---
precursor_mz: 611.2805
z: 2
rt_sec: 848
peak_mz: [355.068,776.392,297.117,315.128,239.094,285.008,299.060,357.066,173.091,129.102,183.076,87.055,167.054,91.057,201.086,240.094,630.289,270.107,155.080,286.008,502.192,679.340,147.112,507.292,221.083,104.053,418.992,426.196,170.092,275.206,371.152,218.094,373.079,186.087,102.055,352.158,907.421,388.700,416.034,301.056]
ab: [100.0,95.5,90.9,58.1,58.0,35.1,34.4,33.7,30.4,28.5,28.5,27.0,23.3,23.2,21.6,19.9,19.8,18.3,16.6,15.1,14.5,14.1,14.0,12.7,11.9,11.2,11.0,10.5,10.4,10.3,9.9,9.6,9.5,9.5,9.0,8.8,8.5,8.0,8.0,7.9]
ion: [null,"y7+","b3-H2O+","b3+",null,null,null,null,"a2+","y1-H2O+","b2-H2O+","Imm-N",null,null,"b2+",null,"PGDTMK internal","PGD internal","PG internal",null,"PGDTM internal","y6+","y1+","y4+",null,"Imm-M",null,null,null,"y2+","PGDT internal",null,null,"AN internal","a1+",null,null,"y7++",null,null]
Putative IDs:
* EANMPGDTMKK, probability 99%
Molecular formula: C49H84N14O18S2
Matched intensity: 56%
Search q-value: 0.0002
From protein: Probable transcriptional regulatory protein NITMOv2_0348 (NITMOv2_0348, A0A0K2G732)
Position in protein: 57-67
Neutral mass: 1220.546 Da
Order not fixed by the main ion series: E1-A2, G6-D7, T8-M9

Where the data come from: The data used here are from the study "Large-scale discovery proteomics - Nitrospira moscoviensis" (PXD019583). Source organism: Nitrospira moscoviensis. Sample conditions: run type: fraction series; strain: M-1; genome: NZ_CP011801.1; material: cells; medium: NOB mineral salts medium with nitrite; setting: membrane bioreactor, steady state; extract: soluble protein fraction, high pH reversed-phase fractionated; fraction: high pH fraction 2. Proteolysis was carried out with trypsin. Measured on Q Exactive.